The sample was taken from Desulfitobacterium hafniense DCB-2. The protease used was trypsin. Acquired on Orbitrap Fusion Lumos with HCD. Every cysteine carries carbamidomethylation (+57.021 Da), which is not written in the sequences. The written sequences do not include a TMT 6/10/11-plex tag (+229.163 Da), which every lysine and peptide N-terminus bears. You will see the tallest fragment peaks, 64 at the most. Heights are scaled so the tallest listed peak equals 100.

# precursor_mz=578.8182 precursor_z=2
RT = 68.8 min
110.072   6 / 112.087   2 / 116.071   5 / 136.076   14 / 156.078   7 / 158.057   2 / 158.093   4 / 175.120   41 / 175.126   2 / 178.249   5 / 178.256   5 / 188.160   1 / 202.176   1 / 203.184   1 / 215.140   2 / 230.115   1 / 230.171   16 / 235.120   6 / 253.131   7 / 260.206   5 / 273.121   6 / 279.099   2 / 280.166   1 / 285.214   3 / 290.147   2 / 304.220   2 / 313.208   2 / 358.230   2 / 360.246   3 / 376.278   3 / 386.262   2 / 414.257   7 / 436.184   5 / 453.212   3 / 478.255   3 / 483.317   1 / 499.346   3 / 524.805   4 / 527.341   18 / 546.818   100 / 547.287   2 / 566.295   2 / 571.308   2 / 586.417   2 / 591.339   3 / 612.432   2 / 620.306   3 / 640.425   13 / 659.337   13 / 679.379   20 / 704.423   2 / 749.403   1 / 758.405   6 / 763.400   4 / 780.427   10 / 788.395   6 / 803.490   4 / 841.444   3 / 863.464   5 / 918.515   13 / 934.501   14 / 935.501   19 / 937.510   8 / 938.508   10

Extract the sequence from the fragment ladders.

Since the precursor at m/z 578.8182 has charge 2+, its neutral mass is 1155.622 Da.

For the y series, read from the C-terminus and start from water plus a proton (19.018):
y1 175.120: +156.102 = R
y2 290.147: +115.027 = D
y3 453.212: +163.065 = Y
y4 566.295: +113.083 = L/I
y5 679.379: +113.084 = L/I
y6 780.427: +101.048 = T
From the end of the y ladder to the whole peptide (MH+): 376.20 = M(+15.99) with the terminal +229.16

With a proton (1.007) as the starting point, the b ladder from the N-terminus reads:
b2 478.255: +477.248 = a gap that could be M(+15.99) + T, after taking off the terminal +229.16
b3 591.339: +113.084 = L/I
b4 704.423: +113.084 = L/I
MH+ minus water minus the last b ion: 434.20 = a stretch that the mass alone does not identify

It matches M(ox)TLIYDR, which is 1155.616 Da by calculation. The ladders do not distinguish L from I.

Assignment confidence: near certain, 99%
Labelled peaks: 175.120 y1; 290.147 y2; 453.212 y3; 566.295 y4; 679.379 y5; 780.427 y6; 478.255 b2; 591.339 b3; 704.423 b4; 158.093 y1-NH3; 273.121 y2-NH3; 436.184 y3-NH3; 763.400 y6-NH3; 414.257 b2-CH4SO; 527.341 b3-CH4SO; 640.425 b4-CH4SO; 803.490 b5-CH4SO; 918.515 b6-CH4SO; 546.818 parent-CH4SO^2; 112.087 imm R-NH3; 136.076 imm Y; 230.171 whole tag